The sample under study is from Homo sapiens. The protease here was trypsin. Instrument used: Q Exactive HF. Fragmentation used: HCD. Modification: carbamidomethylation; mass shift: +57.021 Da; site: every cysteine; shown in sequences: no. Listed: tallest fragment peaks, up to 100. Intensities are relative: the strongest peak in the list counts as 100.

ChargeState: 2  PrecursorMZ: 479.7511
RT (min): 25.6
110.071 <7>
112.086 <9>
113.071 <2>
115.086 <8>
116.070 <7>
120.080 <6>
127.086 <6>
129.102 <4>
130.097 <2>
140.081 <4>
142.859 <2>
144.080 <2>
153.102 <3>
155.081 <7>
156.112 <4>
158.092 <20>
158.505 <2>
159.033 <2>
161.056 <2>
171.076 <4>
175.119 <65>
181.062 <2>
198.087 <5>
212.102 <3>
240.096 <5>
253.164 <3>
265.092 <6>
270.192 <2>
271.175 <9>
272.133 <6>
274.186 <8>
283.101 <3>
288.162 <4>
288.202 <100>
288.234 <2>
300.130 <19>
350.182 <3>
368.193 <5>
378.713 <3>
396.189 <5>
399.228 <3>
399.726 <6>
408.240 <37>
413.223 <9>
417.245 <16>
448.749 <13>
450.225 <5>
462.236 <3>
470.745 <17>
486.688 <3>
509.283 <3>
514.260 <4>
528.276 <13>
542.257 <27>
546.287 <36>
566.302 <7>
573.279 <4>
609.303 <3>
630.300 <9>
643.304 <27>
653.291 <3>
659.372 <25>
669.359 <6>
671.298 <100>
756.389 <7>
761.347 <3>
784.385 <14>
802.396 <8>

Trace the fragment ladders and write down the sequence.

Precursor m/z 479.7511 at 2+ works out to 957.488 Da neutral mass.

y-ion ladder, read starting at the C-terminus, from H2O plus a proton (19.018):
y1 175.119: +156.101 = R
y2 288.202: +113.083 = L/I
y3 417.245: +129.043 = E
y4 546.287: +129.042 = E
y5 659.372: +113.085 = L/I
The gap from the last y ion to the whole peptide (MH+) is 299.12, which corresponds to a gap that this step does not resolve

b ladder, starting at 1.007 for a proton, read from the N-terminus:
b? 300.130: +299.123 = a gap that this step does not resolve
b? 542.257: +242.127 = a gap that could be E + L/I, or K + N
b? 671.298: +129.041 = E
b? 784.385: +113.087 = L/I
(MH+ - H2O) less the final b ion: 156.10 = R

Partial sequence: <gap 299.123>LEELR. L is written for L/I.

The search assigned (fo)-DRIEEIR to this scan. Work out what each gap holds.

(fo)-DR accounts for the 299.123 gap (calc. 299.123).
Calculated mass 957.488 Da; observed 957.488 Da.

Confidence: 0.90
Matched peaks:
ion	m/z
immonium R-NH3	112.086
y1-NH3	158.092
y1	175.119
y2-H2O	270.192
y2-NH3	271.175
a2	272.133
b2-NH3	283.101
y2	288.202
b2	300.130
b3-NH3	396.189
y6-NH3^2+	399.726
y6^2+	408.240
y3	417.245
p-H2O^2+	470.745
a4	514.260
y4-H2O	528.276
b4	542.257
y4	546.287
a5	643.304
b5-H2O	653.291
y5	659.372
b5	671.298
a6	756.389
b6	784.385